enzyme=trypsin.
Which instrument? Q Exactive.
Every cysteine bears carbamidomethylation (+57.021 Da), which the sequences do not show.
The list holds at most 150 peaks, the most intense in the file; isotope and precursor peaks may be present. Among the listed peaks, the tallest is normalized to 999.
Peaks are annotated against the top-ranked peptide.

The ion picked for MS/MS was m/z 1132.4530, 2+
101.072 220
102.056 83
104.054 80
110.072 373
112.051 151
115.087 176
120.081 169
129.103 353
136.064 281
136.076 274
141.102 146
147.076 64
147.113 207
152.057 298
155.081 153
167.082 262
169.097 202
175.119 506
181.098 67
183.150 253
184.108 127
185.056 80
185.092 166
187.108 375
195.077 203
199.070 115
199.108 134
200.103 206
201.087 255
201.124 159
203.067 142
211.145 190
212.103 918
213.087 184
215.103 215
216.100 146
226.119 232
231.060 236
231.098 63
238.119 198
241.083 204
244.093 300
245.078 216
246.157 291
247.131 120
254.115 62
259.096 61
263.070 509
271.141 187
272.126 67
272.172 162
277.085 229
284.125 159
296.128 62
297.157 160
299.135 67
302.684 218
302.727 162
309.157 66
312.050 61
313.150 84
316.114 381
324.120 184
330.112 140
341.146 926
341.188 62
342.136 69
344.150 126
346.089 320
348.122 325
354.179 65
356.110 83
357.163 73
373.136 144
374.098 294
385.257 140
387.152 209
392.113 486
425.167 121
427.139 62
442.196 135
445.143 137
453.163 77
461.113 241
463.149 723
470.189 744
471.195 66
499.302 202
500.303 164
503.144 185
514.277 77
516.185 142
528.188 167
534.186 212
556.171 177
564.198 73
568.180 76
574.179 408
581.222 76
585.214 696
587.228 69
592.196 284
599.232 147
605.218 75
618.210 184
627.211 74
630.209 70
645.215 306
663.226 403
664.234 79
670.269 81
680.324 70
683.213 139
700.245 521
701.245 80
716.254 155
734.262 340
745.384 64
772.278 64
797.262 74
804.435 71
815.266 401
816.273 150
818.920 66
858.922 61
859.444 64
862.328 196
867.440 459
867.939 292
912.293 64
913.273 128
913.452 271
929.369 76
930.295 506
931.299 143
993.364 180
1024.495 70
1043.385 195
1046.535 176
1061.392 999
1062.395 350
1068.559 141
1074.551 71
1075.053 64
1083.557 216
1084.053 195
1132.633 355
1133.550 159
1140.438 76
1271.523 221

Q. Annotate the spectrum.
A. y2+ (247.131) | y9+ (1061.392) | y11+ (1271.523) | b2+ (201.087) | b3+ (348.122) | b4+ (463.149) | b5+ (592.196) | b6+ (663.226) | b7+ (734.262) | b8+ (862.328) | b9+ (993.364) | y3-H2O+ (344.150) | y9-H2O+ (1043.385) | b3-CH4SO+ (284.125) | b3-H2O+ (330.112) | b4-H2O+ (445.143) | b5-H2O+ (574.179) | b6-CH4SO+ (599.232) | b6-H2O+ (645.215) | b7-CH4SO+ (670.269) | b7-H2O+ (716.254) | b9-CH4SO+ (929.369) | a5+ (564.198) | int(EAA-H2O) (254.115) | int(AAQ) (271.141) | int(EAA) (272.126) | int(DEA) (316.114) | int(PNE) (341.146) | int(DDD) (346.089) | int(NEE) (373.136) | int(DEAA) (387.152) | int(EM(+15.99)D) (392.113) | int(DDDD) (461.113) | int(PNEE) (470.189) | int(PNEED) (585.214) | int(PLPNEE) (680.324) | int(PNEEDD) (700.245) | immonium Q (101.072) | immonium E (102.056) | immonium M (104.054) | int(PNEE) isotope (471.195) | b6+ isotope (664.234) | int(PNEEDD) isotope (701.245) | y9+ isotope (1062.395)

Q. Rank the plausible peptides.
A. AEM(+15.99)DEAAQMPLPNEEDDDDL
Confidence: probable, 90%